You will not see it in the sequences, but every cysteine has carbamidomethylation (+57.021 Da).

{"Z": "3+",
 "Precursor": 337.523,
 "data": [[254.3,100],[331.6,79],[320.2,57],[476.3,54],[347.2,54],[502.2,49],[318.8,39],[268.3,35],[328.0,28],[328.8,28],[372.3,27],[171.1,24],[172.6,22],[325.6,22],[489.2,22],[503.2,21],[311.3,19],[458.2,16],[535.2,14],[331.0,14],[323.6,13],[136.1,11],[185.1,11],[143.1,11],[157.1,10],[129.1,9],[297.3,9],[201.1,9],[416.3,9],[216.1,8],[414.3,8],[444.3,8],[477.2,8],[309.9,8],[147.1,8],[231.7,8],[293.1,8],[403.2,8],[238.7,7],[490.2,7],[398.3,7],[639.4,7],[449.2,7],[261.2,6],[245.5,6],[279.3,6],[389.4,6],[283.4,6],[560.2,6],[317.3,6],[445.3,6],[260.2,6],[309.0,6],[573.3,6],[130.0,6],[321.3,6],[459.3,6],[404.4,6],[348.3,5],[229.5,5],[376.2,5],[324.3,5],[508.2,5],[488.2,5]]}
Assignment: SKGVYESIK - secure
Formula: C45H75N11O15
Calculated mass: 1009.5444 Da
Interpreted peaks:
y1 147.1
y2 260.2
y3 347.2
y4 476.3
y4++ 238.7
y5 639.4
y5++ 320.2
y7++ 398.3
b2 216.1
b4 372.3
b5 535.2
b5++ 268.3
b7++ 376.2
y1-H2O 129.1
precursor-H2O+++ 331.6
Y immonium 136.1
y4 M+1 477.2

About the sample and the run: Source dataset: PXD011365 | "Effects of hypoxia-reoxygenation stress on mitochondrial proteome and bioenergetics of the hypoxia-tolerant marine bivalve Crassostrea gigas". The sample was taken from Magallana gigas. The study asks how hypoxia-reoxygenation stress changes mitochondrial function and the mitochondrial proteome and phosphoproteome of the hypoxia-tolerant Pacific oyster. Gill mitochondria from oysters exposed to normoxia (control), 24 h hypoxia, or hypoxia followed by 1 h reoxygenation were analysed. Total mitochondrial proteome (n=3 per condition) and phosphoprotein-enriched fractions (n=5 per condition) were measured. Proteins were proteolysed with trypsin. MS2 resolution: low (0.5 m/z tolerance).